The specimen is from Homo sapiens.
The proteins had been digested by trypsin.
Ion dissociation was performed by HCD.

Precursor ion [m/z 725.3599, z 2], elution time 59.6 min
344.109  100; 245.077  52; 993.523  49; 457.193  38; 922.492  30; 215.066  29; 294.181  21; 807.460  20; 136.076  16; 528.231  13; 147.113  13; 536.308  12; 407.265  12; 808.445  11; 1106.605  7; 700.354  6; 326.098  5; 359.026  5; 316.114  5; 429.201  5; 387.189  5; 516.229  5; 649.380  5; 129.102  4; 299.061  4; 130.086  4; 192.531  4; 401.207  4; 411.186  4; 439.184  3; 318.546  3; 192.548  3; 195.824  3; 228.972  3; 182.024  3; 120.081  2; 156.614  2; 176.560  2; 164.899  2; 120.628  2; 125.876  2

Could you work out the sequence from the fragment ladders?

Precursor at m/z 725.3599 and 2+, hence neutral mass 1448.705 Da.

For the y series, read from the C-terminus and start from water plus a proton (19.018):
y1 147.113: +128.095 = K
y2 294.181: +147.068 = F
y3 407.265: +113.084 = L/I
y4 536.308: +129.043 = E
y(n) 807.460: +271.152 = an open gap
y(n) 922.492: +115.032 = D
y(n) 993.523: +71.031 = A
y(n) 1106.605: +113.082 = L/I
From the final y ion to the full peptide (MH+): 343.11 = an open gap

The b ladder begins at 1.007 (a proton) and is read from the N-terminus:
b(n) 215.066: +214.059 = an open gap
b(n) 344.109: +129.043 = E
b(n) 457.193: +113.084 = L/I
b(n) 528.231: +71.038 = A

Partial sequence: [214.059 Da]ELAD[271.152 Da]ELFK. Each L may be isoleucine.

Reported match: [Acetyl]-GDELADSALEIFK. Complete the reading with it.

214.059 Da is [Acetyl]-GD, whose residues add up to 214.059.
271.152 Da is SAL, whose residues add up to 271.153.
Calculated mass 1448.703 Da; observed 1448.705 Da.

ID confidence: very high, 99%
Interpreted peaks:
y1 147.11
y2 294.18
y3 407.27
y4 536.31
y7 807.46
y8 922.49
y9 993.52
y10 1106.61
b2 215.07
b3 344.11
b4 457.19
b5 528.23
y1-H2O 129.10
y1-NH3 130.09
b3-H2O 326.10
b4-H2O 439.18
a3 316.11
a4 429.20
DE internal 245.08
LADS internal 387.19
immonium F 120.08